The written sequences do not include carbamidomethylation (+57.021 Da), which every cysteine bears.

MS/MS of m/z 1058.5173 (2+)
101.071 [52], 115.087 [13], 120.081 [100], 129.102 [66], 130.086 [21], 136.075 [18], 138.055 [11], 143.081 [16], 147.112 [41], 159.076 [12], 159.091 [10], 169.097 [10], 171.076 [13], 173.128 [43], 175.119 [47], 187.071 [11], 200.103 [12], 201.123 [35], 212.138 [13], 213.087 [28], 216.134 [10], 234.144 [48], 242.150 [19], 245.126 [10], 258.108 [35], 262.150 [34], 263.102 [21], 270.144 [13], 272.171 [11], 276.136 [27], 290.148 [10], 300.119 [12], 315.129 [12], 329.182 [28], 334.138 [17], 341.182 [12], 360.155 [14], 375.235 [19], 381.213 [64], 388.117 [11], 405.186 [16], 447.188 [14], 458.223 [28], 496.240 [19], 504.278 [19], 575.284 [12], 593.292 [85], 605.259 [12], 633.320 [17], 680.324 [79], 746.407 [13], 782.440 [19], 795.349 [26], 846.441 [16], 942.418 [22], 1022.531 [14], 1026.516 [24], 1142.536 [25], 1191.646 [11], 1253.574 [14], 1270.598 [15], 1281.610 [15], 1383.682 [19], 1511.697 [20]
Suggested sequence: SLQEM[Oxidation]KLQSLFDSPDFSK - 0.99
Molecular formula: C93H146N22O32S | Theoretical neutral mass: 2115.0194 Da | Error: +0.3 ppm | Backbone bonds with an ion: 15 of 17 | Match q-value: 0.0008 | From protein: Pigment epithelium-derived factor (SERPINF1, P36955) | Protein positions: 328-345 | Residues the ladder does not order: S1-L2, S9-L10
Assigned peaks: immonium F = 120.081, y5 = 593.292, y6 = 680.324, y1-H2O = 129.102, y3 = 381.213, immonium Q = 101.071, y2 = 234.144, a2 = 173.128, y1 = 147.112, int. QE = 258.108, b2 = 201.123, b4 = 458.223, b3 = 329.182, int. PD = 213.087, int. M[Oxidation]K = 276.136, y7 = 795.349, y10 = 1142.536, prec-CH4SO++ = 1026.516, y8 = 942.418, int. FD = 263.102, y1-NH3 = 130.086, y4 = 496.240, b7-CH4SO = 782.440, y12 = 1383.682, int. LQ = 242.150, b7 = 846.441, y11 = 1270.598, int. FDSP = 447.188, int. PDF = 360.155, y11-NH3 = 1253.574, int. DSP = 300.119, y5-H2O = 575.284, b5 = 605.259, y2-H2O = 216.134

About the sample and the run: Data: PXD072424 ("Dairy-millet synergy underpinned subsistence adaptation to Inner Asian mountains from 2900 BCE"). The origin of the sample is Homo sapiens. The sample: material: dental calculus; extract: EDTA demineralization, FASP tryptic digest. Cleavage enzyme: trypsin. Measurements were performed with Q Exactive HF as the instrument.